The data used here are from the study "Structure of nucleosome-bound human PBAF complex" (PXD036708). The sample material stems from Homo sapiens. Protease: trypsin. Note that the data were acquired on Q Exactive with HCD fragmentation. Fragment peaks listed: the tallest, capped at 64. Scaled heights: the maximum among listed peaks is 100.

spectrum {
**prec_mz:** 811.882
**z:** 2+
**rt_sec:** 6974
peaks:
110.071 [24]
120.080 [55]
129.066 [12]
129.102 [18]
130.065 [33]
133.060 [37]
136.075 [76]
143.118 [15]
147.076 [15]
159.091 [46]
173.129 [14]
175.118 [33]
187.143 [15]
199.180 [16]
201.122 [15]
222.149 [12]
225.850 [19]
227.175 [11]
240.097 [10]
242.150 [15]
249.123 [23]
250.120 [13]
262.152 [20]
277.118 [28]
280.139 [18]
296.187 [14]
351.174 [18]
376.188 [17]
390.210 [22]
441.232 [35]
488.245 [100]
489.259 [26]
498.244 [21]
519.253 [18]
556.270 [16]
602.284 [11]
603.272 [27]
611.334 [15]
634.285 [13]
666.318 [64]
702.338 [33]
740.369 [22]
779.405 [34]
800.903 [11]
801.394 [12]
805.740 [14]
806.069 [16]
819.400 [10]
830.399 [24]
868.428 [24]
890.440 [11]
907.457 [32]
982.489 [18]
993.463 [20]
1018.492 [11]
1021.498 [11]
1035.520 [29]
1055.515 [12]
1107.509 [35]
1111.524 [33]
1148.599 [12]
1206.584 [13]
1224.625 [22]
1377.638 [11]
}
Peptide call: unassigned
Measured neutral mass: 1621.749 Da